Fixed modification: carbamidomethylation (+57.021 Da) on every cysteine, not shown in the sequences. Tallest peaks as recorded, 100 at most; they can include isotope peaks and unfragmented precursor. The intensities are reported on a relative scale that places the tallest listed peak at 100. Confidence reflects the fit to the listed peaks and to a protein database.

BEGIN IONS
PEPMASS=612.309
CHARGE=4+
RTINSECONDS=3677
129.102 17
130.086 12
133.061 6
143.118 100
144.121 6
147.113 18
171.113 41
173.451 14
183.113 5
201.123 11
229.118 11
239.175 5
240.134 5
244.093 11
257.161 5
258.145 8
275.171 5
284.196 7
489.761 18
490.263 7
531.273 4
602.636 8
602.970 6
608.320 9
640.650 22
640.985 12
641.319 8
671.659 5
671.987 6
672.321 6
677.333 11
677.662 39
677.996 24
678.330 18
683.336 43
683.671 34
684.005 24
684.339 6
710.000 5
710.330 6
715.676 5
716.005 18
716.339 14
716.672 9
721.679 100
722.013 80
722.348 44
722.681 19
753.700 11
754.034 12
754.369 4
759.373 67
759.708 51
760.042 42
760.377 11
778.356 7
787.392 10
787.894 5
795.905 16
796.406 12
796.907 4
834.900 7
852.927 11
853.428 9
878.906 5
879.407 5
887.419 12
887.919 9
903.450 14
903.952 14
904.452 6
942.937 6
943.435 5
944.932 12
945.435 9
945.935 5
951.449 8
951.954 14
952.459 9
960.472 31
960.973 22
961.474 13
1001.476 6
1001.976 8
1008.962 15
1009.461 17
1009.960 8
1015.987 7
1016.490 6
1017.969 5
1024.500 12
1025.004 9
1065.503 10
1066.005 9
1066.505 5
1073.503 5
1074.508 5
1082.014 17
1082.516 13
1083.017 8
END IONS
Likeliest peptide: GLLDQNTNPTREEVRDWFQK (0.99)
PTMs: none; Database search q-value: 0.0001; Precursor neutral mass: 2445.207 Da; Residues the ladder does not order: G1-L2, P9-E13, V14-D16, W17-F18
Marked peaks:
m/z 147.113: y1 +K
m/z 275.171: y2 +Q
m/z 608.320: y4 +WF
m/z 489.761: y7²⁺ +VRD
m/z 795.905: y12²⁺
m/z 852.927: y13²⁺ +N
m/z 903.450: y14²⁺ +T
m/z 602.636: y14³⁺
m/z 960.472: y15²⁺ +N
m/z 640.650: y15³⁺
m/z 1024.500: y16²⁺ +Q
m/z 683.336: y16³⁺
m/z 1082.014: y17²⁺ +D
m/z 721.679: y17³⁺
m/z 759.373: y18³⁺ +L
m/z 171.113: b2 +GL
m/z 284.196: b3 +L
m/z 129.102: y1-H2O
m/z 130.086: y1-NH3
m/z 257.161: y2-H2O
m/z 258.145: y2-NH3
m/z 787.392: y12-NH3²⁺
m/z 951.954: y15-NH3²⁺
m/z 1015.987: y16-NH3²⁺
m/z 1073.503: y17-NH3²⁺
m/z 143.118: a2
m/z 201.123: int. LD-CO
m/z 229.118: int. LD
m/z 244.093: int. DQ
m/z 144.121: a2 M+1
m/z 490.263: y7²⁺ M+1
m/z 602.970: y14³⁺ M+1
m/z 640.985: y15³⁺ M+1
m/z 641.319: y15³⁺ M+2
m/z 683.671: y16³⁺ M+1
m/z 684.005: y16³⁺ M+2
m/z 684.339: y16³⁺ M+3
m/z 722.013: y17³⁺ M+1
m/z 722.348: y17³⁺ M+2
m/z 722.681: y17³⁺ M+3
m/z 759.708: y18³⁺ M+1
m/z 760.042: y18³⁺ M+2
m/z 760.377: y18³⁺ M+3
m/z 787.894: y12-NH3²⁺ M+1
m/z 796.406: y12²⁺ M+1
m/z 796.907: y12²⁺ M+2
m/z 853.428: y13²⁺ M+1
m/z 903.952: y14²⁺ M+1
m/z 904.452: y14²⁺ M+2
m/z 952.459: y15-NH3²⁺ M+1
m/z 960.973: y15²⁺ M+1
m/z 961.474: y15²⁺ M+2
m/z 1016.490: y16-NH3²⁺ M+1
m/z 1025.004: y16²⁺ M+1
m/z 1082.516: y17²⁺ M+1
m/z 1083.017: y17²⁺ M+2

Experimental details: Organisms in this study: Sulfurospirillum multivorans and Sulfurospirillum cavolei NBRC 109482. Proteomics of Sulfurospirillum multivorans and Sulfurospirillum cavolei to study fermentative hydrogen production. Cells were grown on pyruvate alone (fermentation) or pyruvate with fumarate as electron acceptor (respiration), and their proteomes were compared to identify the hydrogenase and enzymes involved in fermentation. The sample: material: cells; extract: crude extract, short SDS gel cleanup. Proteins were subjected to digestion with trypsin. Fragmentation by HCD; spectra measured on Orbitrap Fusion.